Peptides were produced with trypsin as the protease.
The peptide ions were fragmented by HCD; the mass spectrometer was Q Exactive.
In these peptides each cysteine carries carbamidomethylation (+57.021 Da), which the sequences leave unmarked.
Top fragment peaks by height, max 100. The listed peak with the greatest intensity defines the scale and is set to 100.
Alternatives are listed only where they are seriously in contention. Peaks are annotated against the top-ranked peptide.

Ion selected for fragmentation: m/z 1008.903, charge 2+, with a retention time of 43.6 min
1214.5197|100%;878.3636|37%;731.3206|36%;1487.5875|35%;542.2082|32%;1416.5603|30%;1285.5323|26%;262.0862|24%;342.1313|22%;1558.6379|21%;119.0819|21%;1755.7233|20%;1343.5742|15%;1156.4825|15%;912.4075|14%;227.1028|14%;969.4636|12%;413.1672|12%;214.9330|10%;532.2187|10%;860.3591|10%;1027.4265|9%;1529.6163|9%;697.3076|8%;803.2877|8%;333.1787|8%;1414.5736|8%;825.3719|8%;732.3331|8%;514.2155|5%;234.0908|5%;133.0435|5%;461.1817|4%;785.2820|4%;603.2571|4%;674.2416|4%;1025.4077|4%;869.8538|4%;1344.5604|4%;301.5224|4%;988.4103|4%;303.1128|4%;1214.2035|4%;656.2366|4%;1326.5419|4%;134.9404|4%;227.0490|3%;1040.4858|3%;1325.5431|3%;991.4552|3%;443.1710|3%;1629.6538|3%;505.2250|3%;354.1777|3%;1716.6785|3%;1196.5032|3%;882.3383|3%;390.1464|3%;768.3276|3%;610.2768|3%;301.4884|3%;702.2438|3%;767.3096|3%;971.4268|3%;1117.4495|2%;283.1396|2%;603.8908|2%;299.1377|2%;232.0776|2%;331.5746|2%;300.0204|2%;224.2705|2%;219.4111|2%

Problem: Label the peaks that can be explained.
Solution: 333.1787 [y3 +GEK] | 505.2250 [y5 +GD] | 731.3206 [y7 +PE] | 860.3591 [y8 +E] | 988.4103 [y9 +Q] | 1117.4495 [y10 +E] | 1214.5197 [y11 +P] | 1343.5742 [y12 +E] | 1414.5736 [y13 +A] | 1529.6163 [y14 +D] | 1755.7233 [y16 +PE] | 878.3636 [y16^2+] | 262.0862 [b2 +TC] | 674.2416 [b6] | 803.2877 [b7 +E] | 1196.5032 [y11-H2O] | 1325.5431 [y12-H2O] | 1326.5419 [y12-NH3] | 869.8538 [y16-NH3^2+] | 656.2366 [b6-H2O] | 785.2820 [b7-H2O] | 882.3383 [b8-H2O] | 234.0908 [a2] | 227.1028 [PE internal] | 342.1313 [PED internal] | 413.1672 [PEDA internal] | 542.2082 [PEDAE internal] | 133.0435 [immonium C(cam)]

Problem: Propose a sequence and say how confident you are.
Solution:
1. TCPEDAEPEQEPEGDGEK (99%)

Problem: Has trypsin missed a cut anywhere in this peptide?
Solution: No.

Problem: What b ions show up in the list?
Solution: b2, b6 and b7.